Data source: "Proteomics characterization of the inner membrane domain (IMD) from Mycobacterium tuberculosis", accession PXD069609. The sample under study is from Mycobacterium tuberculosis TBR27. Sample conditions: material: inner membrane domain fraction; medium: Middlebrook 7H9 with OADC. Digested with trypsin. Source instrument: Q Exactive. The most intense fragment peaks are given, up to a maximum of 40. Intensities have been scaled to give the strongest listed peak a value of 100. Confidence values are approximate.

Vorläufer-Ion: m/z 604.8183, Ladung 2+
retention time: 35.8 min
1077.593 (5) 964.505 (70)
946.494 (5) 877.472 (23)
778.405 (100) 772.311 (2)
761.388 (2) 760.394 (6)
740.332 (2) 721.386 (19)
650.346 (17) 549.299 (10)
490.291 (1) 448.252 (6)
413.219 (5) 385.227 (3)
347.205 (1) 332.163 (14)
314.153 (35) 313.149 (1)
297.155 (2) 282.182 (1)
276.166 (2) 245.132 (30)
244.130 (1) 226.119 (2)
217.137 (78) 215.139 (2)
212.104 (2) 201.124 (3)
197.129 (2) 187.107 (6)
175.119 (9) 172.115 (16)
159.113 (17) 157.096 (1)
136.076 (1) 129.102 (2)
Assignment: MLSVGATTTATR
Estimated probability: 99%
Formula: C49H89N15O18S; Calculated mass: 1207.6231 Da; Explained intensity: 93%; Backbone bonds with an ion: 11 of 11; Protein: Decaprenylphosphoryl-beta-D-ribose oxidase (dprE1, P9WJF1); Residues: 1-12; Species: Mycobacterium tuberculosis; Precursor neutral mass: 1207.622 Da
Ion assignments: 175.119 y1+ | 276.166 y2+ | 347.205 y3+ | 448.252 y4+ | 549.299 y5+ | 650.346 y6+ | 721.386 y7+ | 778.405 y8+ | 877.472 y9+ | 964.505 y10+ | 1077.593 y11+ | 245.132 b2+ | 332.163 b3+ | 761.388 b8+ | 760.394 y8-H2O+ | 946.494 y10-H2O+ | 314.153 b3-H2O+ | 413.219 b4-H2O+ | 217.137 a2+ | 129.102 internal VG-CO | 157.096 internal VG | 159.113 internal SV-CO | 187.107 internal SV | 201.124 internal LS | 226.119 internal SVG-H2O | 244.130 internal SVG